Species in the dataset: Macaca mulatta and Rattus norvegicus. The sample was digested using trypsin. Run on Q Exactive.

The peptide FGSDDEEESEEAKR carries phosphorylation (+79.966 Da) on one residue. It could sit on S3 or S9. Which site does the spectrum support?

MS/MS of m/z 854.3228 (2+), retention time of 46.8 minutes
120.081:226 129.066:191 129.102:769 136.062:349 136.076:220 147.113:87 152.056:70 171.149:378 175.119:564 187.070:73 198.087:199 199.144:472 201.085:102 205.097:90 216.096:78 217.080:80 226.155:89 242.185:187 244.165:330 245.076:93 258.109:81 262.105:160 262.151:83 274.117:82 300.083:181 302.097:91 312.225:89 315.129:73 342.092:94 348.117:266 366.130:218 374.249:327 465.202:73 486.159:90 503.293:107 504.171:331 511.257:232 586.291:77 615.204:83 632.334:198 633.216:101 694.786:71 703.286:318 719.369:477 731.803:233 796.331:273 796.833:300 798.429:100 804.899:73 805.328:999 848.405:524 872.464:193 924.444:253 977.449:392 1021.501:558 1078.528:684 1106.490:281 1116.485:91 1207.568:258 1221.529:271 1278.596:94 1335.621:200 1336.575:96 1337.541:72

There is a fit between y6 at 719.369, y7 at 848.405 and y8 at 977.449 and S3, and none between y6 at 719.369, y7 at 848.405 and y8 at 977.449 and S9. The site is S3, and the peptide is written FGS(ph)DDEEESEEAKR.

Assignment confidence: 99%
Fragment matches:
175.119 y1
374.249 y3
503.293 y4
632.334 y5
719.369 y6
848.405 y7
977.449 y8
1106.490 y9
1221.529 y10
205.097 b2
703.286 y12-H3PO4^2
731.803 y13-H3PO4^2
274.117 b3-H3PO4
504.171 b5-H3PO4
633.216 b6-H3PO4
805.328 parent-H3PO4^2
120.081 F immonium